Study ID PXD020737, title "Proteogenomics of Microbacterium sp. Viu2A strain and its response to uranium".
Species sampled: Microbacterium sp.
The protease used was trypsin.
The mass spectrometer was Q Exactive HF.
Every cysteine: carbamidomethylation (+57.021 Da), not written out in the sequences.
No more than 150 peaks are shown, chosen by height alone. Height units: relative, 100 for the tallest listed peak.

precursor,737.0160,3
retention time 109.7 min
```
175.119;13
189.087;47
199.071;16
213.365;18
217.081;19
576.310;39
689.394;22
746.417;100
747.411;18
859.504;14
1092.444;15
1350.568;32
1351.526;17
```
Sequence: DTDDEAFRAAEELGINISSR, 90%
PTMs: none
Formula: C91H145N27O37
Theoretical neutral mass: 2208.0295 Da
Mass error: -1.5 ppm
Intensity explained: 86%
Bond coverage: 7 of 19
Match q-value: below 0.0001
Observed mass: 2208.026 Da
Marked peaks:
- 175.12: y1
- 576.31: y5
- 689.39: y6
- 746.42: y7
- 859.50: y8
- 217.08: b2
- 1092.44: b10
- 1350.57: b12
- 199.07: b2-H2O
- 189.09: a2